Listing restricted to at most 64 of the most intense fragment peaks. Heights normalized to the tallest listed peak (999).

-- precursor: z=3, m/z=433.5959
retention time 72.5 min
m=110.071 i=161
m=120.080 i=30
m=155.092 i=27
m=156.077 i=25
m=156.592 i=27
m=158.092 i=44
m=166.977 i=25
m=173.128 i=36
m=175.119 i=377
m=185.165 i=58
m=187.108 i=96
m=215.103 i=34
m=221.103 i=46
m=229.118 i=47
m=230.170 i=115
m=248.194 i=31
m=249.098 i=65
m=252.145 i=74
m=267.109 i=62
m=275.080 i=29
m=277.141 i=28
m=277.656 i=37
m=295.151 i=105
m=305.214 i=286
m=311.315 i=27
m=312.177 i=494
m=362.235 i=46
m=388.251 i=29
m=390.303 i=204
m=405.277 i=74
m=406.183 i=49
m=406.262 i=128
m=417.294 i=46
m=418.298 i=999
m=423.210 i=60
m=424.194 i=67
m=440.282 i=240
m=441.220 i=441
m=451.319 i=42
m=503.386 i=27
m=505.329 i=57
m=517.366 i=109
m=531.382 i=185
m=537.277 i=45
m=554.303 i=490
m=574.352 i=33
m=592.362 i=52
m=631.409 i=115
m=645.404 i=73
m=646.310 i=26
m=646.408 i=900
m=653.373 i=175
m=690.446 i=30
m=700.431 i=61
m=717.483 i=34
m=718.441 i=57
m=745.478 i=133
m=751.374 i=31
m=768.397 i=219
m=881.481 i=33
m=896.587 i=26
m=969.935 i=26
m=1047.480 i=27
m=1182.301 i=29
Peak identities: 175.119 is y1, 312.177 is y2, 156.592 is y2(2+), 441.220 is y3, 554.303 is y4, 277.656 is y4(2+), 653.373 is y5, 768.397 is y6, 881.481 is y7, 418.298 is b1, 531.382 is b2, 646.408 is b3, 745.478 is b4, 158.092 is y1-NH3, 295.151 is y2-NH3, 423.210 is y3-H2O, 424.194 is y3-NH3, 537.277 is y4-NH3, 751.374 is y6-NH3, 390.303 is a1, 503.386 is a2, 717.483 is a4, 187.108 is internal DV-CO, 215.103 is internal DV, 229.118 is internal ID, 249.098 is internal EH-H2O, 267.109 is internal EH, 110.071 is imm H, 305.214 is cleaved tag
Candidate sequences: {"[+304.2071]-LIDVIEHR": 0.99}
Molecular formula: C52[13C]7H100N14[15N]2O16; Monoisotopic mass: 1297.7679 Da; Mass error: -1.5 ppm; Protein match: Golgi-associated kinase 1B (GASK1B, Q6UWH4); Location: 492-499; Protein's organism: Homo sapiens; Measured neutral mass: 1297.766 Da

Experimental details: Species sampled: Homo sapiens. The sample was digested using trypsin. Acquisition: HCD on Orbitrap Exploris 480.